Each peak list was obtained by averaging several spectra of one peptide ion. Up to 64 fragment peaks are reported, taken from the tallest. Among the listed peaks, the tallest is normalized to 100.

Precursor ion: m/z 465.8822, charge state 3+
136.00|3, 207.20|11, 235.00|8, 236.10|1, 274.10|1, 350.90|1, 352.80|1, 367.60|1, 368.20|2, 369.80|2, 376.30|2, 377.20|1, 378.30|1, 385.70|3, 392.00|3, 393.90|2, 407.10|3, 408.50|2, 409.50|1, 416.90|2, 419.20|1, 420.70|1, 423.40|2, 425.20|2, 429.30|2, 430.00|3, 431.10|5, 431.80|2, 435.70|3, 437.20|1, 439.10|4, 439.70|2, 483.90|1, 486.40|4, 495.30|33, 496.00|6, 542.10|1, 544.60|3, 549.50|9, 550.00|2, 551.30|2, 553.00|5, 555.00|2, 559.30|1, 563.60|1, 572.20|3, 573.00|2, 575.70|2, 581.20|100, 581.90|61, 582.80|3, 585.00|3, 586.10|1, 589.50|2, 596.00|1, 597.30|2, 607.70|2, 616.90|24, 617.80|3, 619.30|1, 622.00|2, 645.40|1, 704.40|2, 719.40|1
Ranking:
#1 YAGDERPPTSM(+15.99)R - near certain, 99%
PTMs: oxidation on M11
Elemental formula: C57H90N18O21S
Theoretical neutral mass: 1394.6249 Da
From protein: Bis(5'-nucleosyl)-tetraphosphatase [asymmetrical] (aph1, P49776)
Protein positions: 136-147
Protein's organism: Schizosaccharomyces pombe
Annotated peaks: {"y(10)^2": 581.20, "y(8)^2": 495.30, "y(11)^2": 616.90, "a(2)": 207.20, "b(2)": 235.00, "y(9)^2": 553.00, "b(4)": 407.10}

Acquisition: The sample was taken from Schizosaccharomyces pombe. These are CID spectra. Low-resolution MS/MS; allow 0.5 m/z on fragment masses.